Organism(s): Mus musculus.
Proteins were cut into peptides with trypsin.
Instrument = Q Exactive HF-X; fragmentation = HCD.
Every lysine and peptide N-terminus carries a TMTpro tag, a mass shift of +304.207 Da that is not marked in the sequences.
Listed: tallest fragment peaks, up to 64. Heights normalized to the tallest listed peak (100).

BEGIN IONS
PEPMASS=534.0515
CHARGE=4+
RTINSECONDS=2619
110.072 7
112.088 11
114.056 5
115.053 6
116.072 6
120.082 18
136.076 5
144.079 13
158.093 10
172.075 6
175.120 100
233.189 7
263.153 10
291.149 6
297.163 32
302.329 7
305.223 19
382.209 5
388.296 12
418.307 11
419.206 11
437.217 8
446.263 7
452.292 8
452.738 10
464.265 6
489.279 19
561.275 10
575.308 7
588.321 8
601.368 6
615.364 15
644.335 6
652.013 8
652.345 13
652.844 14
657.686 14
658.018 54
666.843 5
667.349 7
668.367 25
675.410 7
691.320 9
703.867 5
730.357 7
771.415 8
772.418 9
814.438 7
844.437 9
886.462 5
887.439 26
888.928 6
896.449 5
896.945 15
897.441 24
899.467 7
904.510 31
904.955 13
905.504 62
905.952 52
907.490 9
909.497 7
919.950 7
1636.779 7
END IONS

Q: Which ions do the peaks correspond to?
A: 112.088 imm R-NH3 | 120.082 imm F | 158.093 y1-NH3 | 175.120 y1 | 297.163 y4 2+ | 419.206 y3-H2O | 437.217 y3 | 446.263 y8 3+ | 452.738 y7 2+ | 489.279 y9 3+ | 575.308 y4-H2O | 615.364 b5 2+ | 668.367 b3 | 691.320 y5-NH3 | 730.357 int PVDRFD | 886.462 y7-H2O | 887.439 y7-NH3

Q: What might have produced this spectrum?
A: FTDEKPVDRFDR
Match confidence: 99%

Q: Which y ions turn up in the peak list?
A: y1, y3, y4, y7, y8 and y9.

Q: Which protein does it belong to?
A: Intracellular hyaluronan-binding protein 4 (Habp4, Q9JKS5), residues 166 to 177.

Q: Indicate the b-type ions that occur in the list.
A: b3 and b5.

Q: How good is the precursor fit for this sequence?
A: Against the calculated m/z of 534.0451, the error is +12.1 ppm.